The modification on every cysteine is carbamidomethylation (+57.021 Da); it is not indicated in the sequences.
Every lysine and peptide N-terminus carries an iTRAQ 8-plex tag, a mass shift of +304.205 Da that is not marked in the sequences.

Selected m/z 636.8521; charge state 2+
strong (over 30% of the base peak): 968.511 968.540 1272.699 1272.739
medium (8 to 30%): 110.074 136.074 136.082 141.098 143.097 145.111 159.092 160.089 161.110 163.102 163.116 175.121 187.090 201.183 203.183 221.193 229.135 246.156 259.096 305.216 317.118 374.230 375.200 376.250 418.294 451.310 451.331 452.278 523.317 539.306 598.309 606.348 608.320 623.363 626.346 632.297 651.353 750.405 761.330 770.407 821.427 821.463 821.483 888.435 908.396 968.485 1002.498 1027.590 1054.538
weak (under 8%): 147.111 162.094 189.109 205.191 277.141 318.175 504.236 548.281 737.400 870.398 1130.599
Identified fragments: 175.121 y1; 246.156 y2; 375.200 y3; 651.353 y5; 750.405 y6; 821.463 y7; 452.278 b1; 523.317 b2; 1027.590 b6; 136.074 Imm-Y; 305.216 cleaved tag
Ranking:
- FAVLYEAR, probability 0.90
Elemental formula: C53[13C]7H93N14[15N]O15
Calculated monoisotopic mass: 1271.7181 Da
Matched intensity: 16%
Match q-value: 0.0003
Neutral mass: 1271.690 Da
Residues the ladder does not order: L4-Y5

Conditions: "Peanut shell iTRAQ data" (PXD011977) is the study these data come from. Sampled organism(s): Arachis hypogaea. Recorded for this sample: run type: fraction series; material: shell; extract: high-pH reversed-phase peptide fraction; itraq channels: mixed treatment conditions. Cleavage enzyme: trypsin. Spectra were acquired on TripleTOF 5600.